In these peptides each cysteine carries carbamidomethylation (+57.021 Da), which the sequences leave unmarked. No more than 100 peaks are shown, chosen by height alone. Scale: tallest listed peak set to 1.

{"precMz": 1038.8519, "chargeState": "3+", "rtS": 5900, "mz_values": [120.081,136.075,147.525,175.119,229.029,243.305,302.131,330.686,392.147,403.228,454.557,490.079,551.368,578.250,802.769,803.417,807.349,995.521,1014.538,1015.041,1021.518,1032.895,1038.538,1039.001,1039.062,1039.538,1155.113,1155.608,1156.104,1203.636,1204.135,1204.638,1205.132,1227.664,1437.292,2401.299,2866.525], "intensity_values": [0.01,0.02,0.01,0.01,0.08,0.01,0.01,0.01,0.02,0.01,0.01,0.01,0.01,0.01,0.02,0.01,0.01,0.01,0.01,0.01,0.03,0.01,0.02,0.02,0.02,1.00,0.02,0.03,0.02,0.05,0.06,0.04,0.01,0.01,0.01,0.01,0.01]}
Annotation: 1204.135 y24++ iso1, 1203.636 y24++, 1204.638 y24++ iso2, 1155.608 y23++ iso1, 1155.113 y23++, 1156.104 y23++ iso2, 392.147 DFE internal, 1227.664 y13, 578.250 b5, 1015.041 y20++ iso1, 1014.538 y20++, 1205.132 y24++ iso3, 120.081 F immonium, 302.131 b3
Sequence: SVDFEMPPPSPPLNLHELSGPAEGASLTPK
How sure: tentative, 60%
Observed mass: 3113.534 Da

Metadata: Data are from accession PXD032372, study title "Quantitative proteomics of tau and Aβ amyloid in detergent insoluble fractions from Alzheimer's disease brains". The sample is from Homo sapiens. Conditions of this sample: material: frontal cortex; clinical group: Alzheimer's disease. Digestion enzyme: trypsin. Instrument: Orbitrap Eclipse; fragmentation: HCD.